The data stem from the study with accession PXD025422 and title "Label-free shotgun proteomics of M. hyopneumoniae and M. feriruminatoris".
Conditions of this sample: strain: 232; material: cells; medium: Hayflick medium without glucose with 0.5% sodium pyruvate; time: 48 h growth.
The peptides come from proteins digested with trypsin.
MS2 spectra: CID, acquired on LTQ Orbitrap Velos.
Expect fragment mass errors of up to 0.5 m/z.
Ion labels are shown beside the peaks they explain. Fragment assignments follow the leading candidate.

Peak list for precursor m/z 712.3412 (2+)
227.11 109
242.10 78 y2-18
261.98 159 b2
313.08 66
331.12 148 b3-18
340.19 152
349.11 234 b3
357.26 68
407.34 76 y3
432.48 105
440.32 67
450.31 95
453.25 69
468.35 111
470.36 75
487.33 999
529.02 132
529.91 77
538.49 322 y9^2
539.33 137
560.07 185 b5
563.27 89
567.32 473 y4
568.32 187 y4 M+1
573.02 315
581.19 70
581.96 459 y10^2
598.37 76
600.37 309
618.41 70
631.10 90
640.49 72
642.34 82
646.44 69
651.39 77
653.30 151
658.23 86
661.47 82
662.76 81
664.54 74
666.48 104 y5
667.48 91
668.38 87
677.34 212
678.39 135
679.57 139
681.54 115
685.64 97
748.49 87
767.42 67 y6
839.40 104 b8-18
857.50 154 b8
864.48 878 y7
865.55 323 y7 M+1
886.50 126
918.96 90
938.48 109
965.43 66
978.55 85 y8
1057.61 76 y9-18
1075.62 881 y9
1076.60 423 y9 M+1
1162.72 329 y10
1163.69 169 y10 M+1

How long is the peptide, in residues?
Residues: 12.

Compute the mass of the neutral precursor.
The m/z less the proton mass (1.00728), all multiplied by 2, is 1422.668 Da.

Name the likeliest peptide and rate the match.
C[Carbamidomethyl]TSPNPTVC[Carbamidomethyl]FLK, very high, 99%

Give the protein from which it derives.
Vitamin D-binding protein (GC, Q3MHN5, Bos taurus), residues 190 to 201.

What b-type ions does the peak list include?
b2, b3, b5 and b8.

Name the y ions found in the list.
y3, y4, y5, y6, y7, y8, y9 and y10.